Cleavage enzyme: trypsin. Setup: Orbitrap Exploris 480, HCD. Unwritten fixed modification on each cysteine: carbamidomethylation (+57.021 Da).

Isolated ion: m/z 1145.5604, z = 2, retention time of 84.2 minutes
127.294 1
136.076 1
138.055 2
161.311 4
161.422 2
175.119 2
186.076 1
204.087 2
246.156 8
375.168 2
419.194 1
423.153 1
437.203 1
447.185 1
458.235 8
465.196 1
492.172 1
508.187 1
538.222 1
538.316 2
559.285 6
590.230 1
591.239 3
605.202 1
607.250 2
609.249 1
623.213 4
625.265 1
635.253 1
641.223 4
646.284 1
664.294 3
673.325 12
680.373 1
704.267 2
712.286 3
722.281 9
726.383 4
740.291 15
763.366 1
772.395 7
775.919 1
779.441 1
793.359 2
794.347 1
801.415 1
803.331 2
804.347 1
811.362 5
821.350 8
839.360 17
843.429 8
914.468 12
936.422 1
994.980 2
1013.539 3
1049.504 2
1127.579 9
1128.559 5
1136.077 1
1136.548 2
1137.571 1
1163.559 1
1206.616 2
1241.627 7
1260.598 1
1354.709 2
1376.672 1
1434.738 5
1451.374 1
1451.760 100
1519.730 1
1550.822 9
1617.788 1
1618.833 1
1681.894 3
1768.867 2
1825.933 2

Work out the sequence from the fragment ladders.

Given a precursor m/z of 1145.5604 and a charge of 2+, the neutral mass equals 2289.106 Da.

y series (read from the C-terminus; start 19.018, water plus a proton):
y1 175.119: +156.101 = R
y2 246.156: +71.037 = A
y4 458.235: +212.079 = tentatively D + P, order unknown
y5 559.285: +101.050 = T
y6 673.325: +114.040 = N
y7 772.395: +99.070 = V
y8 843.429: +71.034 = A
y9 914.468: +71.039 = A
y10 1013.539: +99.071 = V
y11 1127.579: +114.040 = N
y12 1241.627: +114.048 = N
y13 1354.709: +113.082 = L/I
y14 1451.760: +97.051 = P
y15 1550.822: +99.062 = V
y? 1825.933: +275.111 = tentatively F + Q, or K + M(+15.99), or M(+15.99) + Q, order unknown
The whole peptide (MH+) lies 464.18 above the last y ion, matching an unread stretch

The b series goes from the N-terminus, and its starting value is a proton (1.007):
b? 465.196: +464.189 = an unread stretch
b? 609.249: +144.053 = tentatively G + S, order unknown
b? 740.291: +131.042 = M
b? 839.360: +99.069 = V
b? 936.422: +97.062 = P
b? 1049.504: +113.082 = L/I
b? 1163.559: +114.055 = N
b? 1376.672: +213.113 = tentatively G + R, or N + V, order unknown

The steps fix <464.189><144.053>MVPLNNVAAVNT<212.079>AR, where a mass stands for residues that they leave open. L stands for leucine or isoleucine, which have the same mass.

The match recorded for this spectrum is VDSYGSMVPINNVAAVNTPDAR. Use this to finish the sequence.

- VDSY: calculated 464.191, observed 464.189
- GS: calculated 144.053, observed 144.053
- PD: calculated 212.080, observed 212.079
Whole peptide: calculated 2289.106 Da, measured 2289.106.

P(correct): 0.99
Peaks accounted for: immonium Y = 136.08, y1+ = 175.12, y2+ = 246.16, internal GSMV = 375.17, internal DSYG = 423.15, a4+ = 437.20, b4-H2O+ = 447.19, y4+ = 458.24, b4+ = 465.20, y5+ = 559.29, b6-H2O+ = 591.24, b6+ = 609.25, y6+ = 673.33, b7-H2O+ = 722.28, y14++ = 726.38, b7+ = 740.29, y7+ = 772.40, y15++ = 775.92, a8+ = 811.36, b8-H2O+ = 821.35, b8+ = 839.36, y8+ = 843.43, y9+ = 914.47, b9+ = 936.42, y19++ = 994.98, y10+ = 1013.54, b10+ = 1049.50, y11+ = 1127.58, parent-H2O++ = 1136.55, b11+ = 1163.56, y12+ = 1241.63, y13+ = 1354.71, b13+ = 1376.67, y14-NH3+ = 1434.74, y14+ = 1451.76, y15+ = 1550.82, b16+ = 1617.79, y16+ = 1681.89, y18+ = 1825.93